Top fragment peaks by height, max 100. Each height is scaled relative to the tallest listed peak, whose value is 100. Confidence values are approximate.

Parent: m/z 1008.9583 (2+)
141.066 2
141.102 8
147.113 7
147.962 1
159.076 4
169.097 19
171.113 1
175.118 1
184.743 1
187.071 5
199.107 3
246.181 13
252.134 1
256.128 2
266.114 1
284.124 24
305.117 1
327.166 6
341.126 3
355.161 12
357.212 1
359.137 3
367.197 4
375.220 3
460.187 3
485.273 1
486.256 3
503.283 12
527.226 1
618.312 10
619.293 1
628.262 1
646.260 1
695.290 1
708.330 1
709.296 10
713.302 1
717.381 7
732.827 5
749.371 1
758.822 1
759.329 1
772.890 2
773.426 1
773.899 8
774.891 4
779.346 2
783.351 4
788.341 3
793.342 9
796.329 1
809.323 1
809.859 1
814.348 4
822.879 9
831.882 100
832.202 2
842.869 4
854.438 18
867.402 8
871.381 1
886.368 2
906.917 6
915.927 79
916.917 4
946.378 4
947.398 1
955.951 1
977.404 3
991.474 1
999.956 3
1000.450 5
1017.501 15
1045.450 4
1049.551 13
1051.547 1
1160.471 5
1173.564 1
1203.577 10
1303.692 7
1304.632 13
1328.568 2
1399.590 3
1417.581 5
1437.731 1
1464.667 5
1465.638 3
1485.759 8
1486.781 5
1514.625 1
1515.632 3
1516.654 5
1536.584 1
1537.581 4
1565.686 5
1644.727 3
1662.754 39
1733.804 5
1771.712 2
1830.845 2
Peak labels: y1 +K = 147.113, y2 +V = 246.181, y3 +E = 375.220, y4 +Q = 503.283, y5 +D = 618.312, y6 +V = 717.381, y7 +H = 854.438, y8 +Y = 1017.501, y9 +W = 1203.577, y10 +T = 1304.632, y11 +C[+57.0215] = 1464.667, y11++ = 732.827, y12 +T = 1565.686, y12++ = 783.351, y13 +P = 1662.754, y13++ = 831.882, y14 +A = 1733.804, y14++ = 867.402, y15 +P = 1830.845, y15++ = 915.927, b2 +GE = 187.071, b3 +P = 284.124, b4 +A = 355.161, b7 +PTC[+57.0215] = 713.302, b8 +T = 814.348, b12 = 1399.590, b13 +D = 1514.625, b15 +QE = 1771.712, b15++ = 886.368, y3-H2O = 357.212, y4-H2O = 485.273, y4-NH3 = 486.256, y13-H2O = 1644.727, y13-H2O++ = 822.879, y15-H2O++ = 906.917, b3-H2O = 266.114, b7-H2O = 695.290, b8-H2O = 796.329, a2 = 159.076, a3 = 256.128, a4 = 327.166, p-H2O++ = 999.956, p-NH3++ = 1000.450, internal PA-CO = 141.102, internal PA = 169.097, internal PT-CO = 171.113, internal PT = 199.107, internal PTC[+57.0215]-H2O = 341.126, internal PTC[+57.0215] = 359.137, internal PAPT = 367.197, internal PTC[+57.0215]T = 460.187, internal PAPTC[+57.0215] = 527.226, internal PTC[+57.0215]TWY = 809.323
Call: GEPAPTC[+57.0215]TWYHVDQEVK (confidence 0.99)
Mods: carbamidomethylation on C7
Formula: C89H129N23O29S
Calculated mass: 2015.9047 Da
Matched intensity: 78%
Backbone bonds with an ion: 15 of 16
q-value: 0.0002
Protein match: non-specific serine/threonine protein kinase (PSYICH_LOCUS4557, A0A9P0CR31)
Location: 2895-2911
Observed mass: 2015.902 Da

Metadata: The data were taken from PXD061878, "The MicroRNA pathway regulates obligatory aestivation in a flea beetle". Species of origin: Psylliodes chrysocephalus. The sample: material: whole body, adult females (pool of 4). Protein cleavage by trypsin. Acquired on Q Exactive with HCD.